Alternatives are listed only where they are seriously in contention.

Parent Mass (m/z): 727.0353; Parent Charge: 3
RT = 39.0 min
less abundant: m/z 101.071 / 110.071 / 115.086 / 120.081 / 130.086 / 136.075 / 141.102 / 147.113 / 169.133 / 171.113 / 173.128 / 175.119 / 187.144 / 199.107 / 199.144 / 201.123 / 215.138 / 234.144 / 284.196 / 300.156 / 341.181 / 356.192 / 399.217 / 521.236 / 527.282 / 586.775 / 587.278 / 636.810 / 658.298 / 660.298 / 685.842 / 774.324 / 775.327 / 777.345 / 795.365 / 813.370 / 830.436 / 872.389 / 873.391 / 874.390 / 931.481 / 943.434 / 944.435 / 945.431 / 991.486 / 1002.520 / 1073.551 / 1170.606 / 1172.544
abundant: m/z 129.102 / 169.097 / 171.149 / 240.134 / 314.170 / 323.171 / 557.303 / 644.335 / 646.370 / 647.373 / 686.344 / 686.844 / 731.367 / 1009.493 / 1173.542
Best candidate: LTN(deam)GHSTTPVPAATVSSPSPTR (0.90)
Formula: C92H151N27O34
Precursor mass error: -3.5 ppm
Explained intensity: 38%
Backbone bonds with an ion: 11 of 21
Source protein: Ubiquitin carboxyl-terminal hydrolase 36 (scny, Q9VRP5)
Location: 497-518
Observed mass: 2178.084 Da
Peak assignments: y(1)+ 175.12, y(5)+ 557.30, y(6)+ 644.34, y(7)+ 731.37, y(8)+ 830.44, y(9)+ 931.48, y(10)+ 1002.52, y(11)+ 1073.55, y(12)+ 1170.61, b(2)+ 215.14, b(8)+ 813.37, b(10)+ 1009.49, y(3)-NH3+ 356.19, b(8)-H2O+ 795.37, b(10)-H2O+ 991.49, a(2)+ 187.14, int. PAA 240.13, int. TTP 300.16, int. PAAT 341.18, int. PAATVS 527.28, imm. H 110.07

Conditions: The sample material stems from Drosophila melanogaster. Protease: trypsin. Spectra were acquired by HCD fragmentation; the instrument was Q Exactive.